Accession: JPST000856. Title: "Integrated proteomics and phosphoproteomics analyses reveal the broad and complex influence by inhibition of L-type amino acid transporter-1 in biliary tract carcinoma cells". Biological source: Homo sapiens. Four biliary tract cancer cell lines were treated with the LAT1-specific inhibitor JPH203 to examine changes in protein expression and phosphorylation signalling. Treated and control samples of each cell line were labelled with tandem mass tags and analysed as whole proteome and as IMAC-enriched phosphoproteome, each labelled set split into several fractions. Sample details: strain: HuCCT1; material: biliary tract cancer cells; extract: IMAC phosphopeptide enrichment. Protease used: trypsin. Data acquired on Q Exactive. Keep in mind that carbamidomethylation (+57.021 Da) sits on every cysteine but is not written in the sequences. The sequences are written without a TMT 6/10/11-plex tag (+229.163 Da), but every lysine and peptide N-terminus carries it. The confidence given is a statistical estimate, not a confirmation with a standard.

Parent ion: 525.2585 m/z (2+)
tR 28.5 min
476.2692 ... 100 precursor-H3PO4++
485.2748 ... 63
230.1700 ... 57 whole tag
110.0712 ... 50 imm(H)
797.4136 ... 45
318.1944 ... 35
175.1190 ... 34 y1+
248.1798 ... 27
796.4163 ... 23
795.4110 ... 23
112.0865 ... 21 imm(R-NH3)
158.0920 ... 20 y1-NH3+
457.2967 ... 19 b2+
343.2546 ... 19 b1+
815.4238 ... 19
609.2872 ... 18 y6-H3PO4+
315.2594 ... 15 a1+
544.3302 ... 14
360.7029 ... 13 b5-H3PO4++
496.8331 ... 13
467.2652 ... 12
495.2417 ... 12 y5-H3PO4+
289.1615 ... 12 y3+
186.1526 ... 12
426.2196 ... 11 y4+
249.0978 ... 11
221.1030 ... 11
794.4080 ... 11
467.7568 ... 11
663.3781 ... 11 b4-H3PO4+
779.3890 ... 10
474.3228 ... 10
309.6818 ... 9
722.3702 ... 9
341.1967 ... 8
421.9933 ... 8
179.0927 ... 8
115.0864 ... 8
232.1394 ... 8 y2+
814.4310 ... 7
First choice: LNS(+79.97)HGGR (99%)
Monoisotopic mass: 1048.5018 Da | Error: +0.6 ppm | Explained intensity: 51% | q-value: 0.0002 | Protein: Tight junction protein 2 (TJP2, Q9UDY2) | Position in protein: 161-167 | Order taken from the database: none